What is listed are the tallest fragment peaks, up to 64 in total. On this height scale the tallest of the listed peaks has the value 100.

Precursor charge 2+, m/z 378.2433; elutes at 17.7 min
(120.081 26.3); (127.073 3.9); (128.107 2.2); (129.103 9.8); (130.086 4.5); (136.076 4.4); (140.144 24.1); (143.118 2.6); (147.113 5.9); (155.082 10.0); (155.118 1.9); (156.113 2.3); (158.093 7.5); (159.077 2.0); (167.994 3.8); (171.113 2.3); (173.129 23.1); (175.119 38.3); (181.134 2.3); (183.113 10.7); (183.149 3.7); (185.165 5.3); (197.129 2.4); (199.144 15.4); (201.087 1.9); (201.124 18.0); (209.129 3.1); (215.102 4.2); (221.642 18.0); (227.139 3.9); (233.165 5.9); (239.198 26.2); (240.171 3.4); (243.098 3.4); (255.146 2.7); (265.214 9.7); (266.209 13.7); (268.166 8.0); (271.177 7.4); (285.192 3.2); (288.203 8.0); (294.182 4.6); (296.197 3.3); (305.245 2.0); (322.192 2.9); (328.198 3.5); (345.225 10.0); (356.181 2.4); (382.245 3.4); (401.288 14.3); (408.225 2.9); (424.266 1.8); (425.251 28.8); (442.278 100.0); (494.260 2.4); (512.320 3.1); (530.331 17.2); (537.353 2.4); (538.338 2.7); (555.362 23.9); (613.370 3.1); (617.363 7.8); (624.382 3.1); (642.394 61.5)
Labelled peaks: y1 +R at 175.119, y2 +I at 288.203, y3 +G at 345.225, y4 +P at 442.278, y4(2+) at 221.642, y5 +L at 555.362, y6 +S at 642.394, b2 +IS at 201.124, y1-NH3 at 158.093, y2-NH3 at 271.177, y3-NH3 at 328.198, y4-H2O at 424.266, y4-NH3 at 425.251, y5-NH3 at 538.338, y6-H2O at 624.382, b2-H2O at 183.113, b3-H2O at 296.197, a2 at 173.129, internal GI-CO at 143.118, internal PG at 155.082, internal GI at 171.113, internal LPG at 268.166
Assignment: ISLPGIR
Estimated confidence: firm
PTMs: none; Elemental formula: C34H62N10O9; Calculated mass: 754.4701 Da; Matched intensity: 59%; Bond coverage: 6 of 6; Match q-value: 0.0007; Precursor neutral mass: 754.472 Da; Residues the ladder does not order: none

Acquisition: The sample was taken from Homo sapiens. Sample details: strain: Panc-1; material: pancreatic ductal adenocarcinoma cells; treatment: pull-down with bait Flag-PAI-1; extract: anti-Flag immunoprecipitate. Proteins were subjected to digestion with trypsin. Fragmentation: HCD; instrument: Q Exactive Plus.